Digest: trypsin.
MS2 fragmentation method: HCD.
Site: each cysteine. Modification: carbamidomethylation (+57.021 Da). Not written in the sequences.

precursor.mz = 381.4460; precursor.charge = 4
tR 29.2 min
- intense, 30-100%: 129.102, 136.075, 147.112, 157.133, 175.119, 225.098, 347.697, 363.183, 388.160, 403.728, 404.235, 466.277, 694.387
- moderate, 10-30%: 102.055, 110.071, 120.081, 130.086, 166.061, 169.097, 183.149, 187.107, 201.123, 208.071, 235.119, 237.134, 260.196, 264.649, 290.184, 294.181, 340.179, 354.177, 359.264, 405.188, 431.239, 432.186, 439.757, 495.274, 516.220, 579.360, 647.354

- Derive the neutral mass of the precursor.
  Mass (neutral) 1521.755 Da, computed as (m/z − 1.00728) × 4.

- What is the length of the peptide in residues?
  12 residues in total.

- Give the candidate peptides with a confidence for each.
  SHYQEAIDIYKR [high, 99%]

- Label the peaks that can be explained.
  102.055 -> E immonium, 110.071 -> H immonium, 136.075 -> Y immonium, 175.119 -> y1+, 225.098 -> b2+, 290.184 -> y4++, 347.697 -> y5++, 388.160 -> b3+, 404.235 -> y6++, 431.239 -> y7-NH3++, 439.757 -> y7++, 466.277 -> y3+, 495.274 -> y8-H2O++, 516.220 -> b4+, 579.360 -> y4+, 694.387 -> y5+

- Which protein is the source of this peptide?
  Intraflagellar transport protein 56 (IFT56, A0AVF1), residues 165 to 176.

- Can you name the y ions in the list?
  y1, y3, y4, y5, y6 and y7.